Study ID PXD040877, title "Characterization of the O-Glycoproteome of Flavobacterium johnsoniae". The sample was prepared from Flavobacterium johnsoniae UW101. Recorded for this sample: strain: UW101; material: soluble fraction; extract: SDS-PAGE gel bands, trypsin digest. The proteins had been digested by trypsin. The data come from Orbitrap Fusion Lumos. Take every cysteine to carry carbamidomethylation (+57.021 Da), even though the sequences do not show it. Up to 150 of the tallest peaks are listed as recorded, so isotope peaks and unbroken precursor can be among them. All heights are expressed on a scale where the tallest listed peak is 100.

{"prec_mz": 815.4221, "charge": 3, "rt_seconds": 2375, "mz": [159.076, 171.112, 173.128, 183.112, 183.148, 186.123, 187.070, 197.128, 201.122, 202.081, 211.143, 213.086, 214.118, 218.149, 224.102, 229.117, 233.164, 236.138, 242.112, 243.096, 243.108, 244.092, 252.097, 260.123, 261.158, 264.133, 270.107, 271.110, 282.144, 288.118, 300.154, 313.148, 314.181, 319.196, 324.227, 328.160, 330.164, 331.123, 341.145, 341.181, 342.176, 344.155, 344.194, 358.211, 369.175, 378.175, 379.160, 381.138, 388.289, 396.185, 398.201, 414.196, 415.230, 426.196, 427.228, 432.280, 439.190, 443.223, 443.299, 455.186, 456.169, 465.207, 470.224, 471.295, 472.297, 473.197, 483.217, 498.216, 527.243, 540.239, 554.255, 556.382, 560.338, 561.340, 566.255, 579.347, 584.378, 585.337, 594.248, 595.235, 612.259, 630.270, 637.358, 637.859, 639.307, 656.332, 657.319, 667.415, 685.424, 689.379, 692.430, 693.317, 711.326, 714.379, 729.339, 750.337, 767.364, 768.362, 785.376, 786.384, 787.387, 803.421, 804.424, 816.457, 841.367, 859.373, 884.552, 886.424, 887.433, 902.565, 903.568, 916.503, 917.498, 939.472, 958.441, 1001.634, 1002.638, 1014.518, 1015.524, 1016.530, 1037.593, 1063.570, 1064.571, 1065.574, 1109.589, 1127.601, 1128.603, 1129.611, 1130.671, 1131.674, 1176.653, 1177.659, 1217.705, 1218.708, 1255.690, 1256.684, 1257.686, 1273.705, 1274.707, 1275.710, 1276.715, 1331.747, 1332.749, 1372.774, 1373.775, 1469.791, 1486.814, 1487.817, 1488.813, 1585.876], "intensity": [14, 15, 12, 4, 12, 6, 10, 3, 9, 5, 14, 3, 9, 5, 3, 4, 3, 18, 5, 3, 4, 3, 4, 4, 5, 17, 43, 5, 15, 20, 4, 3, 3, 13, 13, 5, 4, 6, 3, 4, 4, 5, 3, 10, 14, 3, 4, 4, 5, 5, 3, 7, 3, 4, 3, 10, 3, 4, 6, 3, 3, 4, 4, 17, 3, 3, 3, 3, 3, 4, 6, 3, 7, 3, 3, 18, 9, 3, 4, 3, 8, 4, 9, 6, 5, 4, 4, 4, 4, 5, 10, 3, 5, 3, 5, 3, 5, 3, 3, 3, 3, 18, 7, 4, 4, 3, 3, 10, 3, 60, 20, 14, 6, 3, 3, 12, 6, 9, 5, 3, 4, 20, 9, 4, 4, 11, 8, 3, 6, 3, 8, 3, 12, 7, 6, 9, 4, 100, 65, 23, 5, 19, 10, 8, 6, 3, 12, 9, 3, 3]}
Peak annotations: 159.076 -> a2 | 187.070 -> b2 | 243.108 -> internal GAN | 260.123 -> a3 | 270.107 -> b3-H2O | 271.110 -> b3-H2O 13C | 288.118 -> b3 | 328.160 -> internal NVN | 330.164 -> internal TVE | 342.176 -> internal GANV | 344.155 -> internal TGAN | 358.211 -> internal PLF | 369.175 -> b4-H2O | 388.289 -> y3 | 414.196 -> internal INEG | 427.228 -> internal NVNV | 471.295 -> internal PLFI | 472.297 -> internal PLFI 13C | 498.216 -> b5-H2O | 560.338 -> y5 | 561.340 -> y5 13C | 585.337 -> internal PLFIN | 637.358 -> y11²⁺ | 637.859 -> y11²⁺ 13C | 689.379 -> y6 | 714.379 -> internal PLFINE | 803.421 -> y7 | 804.424 -> y7 13C | 841.367 -> b9-H2O | 859.373 -> b9 | 916.503 -> y8 | 958.441 -> b10 | 1063.570 -> y9 | 1064.571 -> y9 13C | 1065.574 -> y9 13C2 | 1176.653 -> y10 | 1177.659 -> y10 13C | 1255.690 -> y11-H2O | 1256.684 -> y11-NH3 | 1257.686 -> y11-NH3 13C | 1273.705 -> y11 | 1274.707 -> y11 13C | 1275.710 -> y11 13C2 | 1276.715 -> y11 13C3 | 1372.774 -> y12 | 1373.775 -> y12 13C | 1469.791 -> y13-NH3 | 1486.814 -> y13 | 1487.817 -> y13 13C | 1488.813 -> y13 13C2 | 1585.876 -> y14
Call: N(+0.98)ATVETGANVNVPLFINEGDKIK, 98%
Mods: deamidation on N1 | Chemical formula: C107H174N28O37 | Error: -6.1 ppm | Cleavages seen: 13 of 22 | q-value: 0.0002 | Taxon: Flavobacterium johnsoniae | Observed mass: 2443.244 Da